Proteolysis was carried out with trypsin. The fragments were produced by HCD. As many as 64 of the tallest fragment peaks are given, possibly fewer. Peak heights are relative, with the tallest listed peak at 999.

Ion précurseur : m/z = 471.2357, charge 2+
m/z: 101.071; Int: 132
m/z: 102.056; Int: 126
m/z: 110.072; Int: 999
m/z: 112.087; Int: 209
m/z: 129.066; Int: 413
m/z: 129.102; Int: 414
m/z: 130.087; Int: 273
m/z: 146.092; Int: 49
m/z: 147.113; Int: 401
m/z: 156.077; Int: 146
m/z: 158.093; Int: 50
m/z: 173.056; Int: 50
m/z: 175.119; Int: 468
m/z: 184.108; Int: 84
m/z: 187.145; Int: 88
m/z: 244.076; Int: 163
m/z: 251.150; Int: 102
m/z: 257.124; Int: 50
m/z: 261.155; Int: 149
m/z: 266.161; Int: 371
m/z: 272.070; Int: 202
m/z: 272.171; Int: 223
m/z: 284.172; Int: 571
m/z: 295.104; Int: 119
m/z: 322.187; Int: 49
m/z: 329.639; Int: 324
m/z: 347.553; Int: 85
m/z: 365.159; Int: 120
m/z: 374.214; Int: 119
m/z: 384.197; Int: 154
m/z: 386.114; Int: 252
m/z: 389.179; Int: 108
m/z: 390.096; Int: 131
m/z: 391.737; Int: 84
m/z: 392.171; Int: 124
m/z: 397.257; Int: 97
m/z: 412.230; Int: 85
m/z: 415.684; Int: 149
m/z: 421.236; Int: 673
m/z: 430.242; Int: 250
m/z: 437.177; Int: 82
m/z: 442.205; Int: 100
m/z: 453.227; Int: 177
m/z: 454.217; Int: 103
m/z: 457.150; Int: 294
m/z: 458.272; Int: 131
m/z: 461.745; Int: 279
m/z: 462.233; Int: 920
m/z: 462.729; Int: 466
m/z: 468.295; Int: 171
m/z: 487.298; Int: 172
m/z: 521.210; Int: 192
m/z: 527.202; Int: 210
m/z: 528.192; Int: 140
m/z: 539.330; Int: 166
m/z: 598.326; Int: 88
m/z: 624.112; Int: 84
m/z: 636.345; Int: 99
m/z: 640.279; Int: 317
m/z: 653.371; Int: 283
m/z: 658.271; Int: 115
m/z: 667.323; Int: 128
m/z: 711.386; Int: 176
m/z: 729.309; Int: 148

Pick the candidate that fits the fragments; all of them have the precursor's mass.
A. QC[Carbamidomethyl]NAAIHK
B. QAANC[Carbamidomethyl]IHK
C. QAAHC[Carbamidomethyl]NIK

Candidate A, QC[Carbamidomethyl]NAAIHK.

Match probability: 0.99
Peak identities:
101.071 → a1
110.072 → immonium H
129.102 → y1-H2O
130.087 → y1-NH3
147.113 → y1
251.150 → IH internal
257.124 → NAA internal
266.161 → y2-H2O
272.070 → b2-NH3
284.172 → y2
322.187 → AIH internal
386.114 → b3-NH3
389.179 → b7-H2O 2+
397.257 → y3
457.150 → b4-NH3
462.233 → precursor-H2O 2+
468.295 → y4
527.202 → b5-H2O
528.192 → b5-NH3
539.330 → y5
636.345 → y6-NH3
640.279 → b6-H2O
653.371 → y6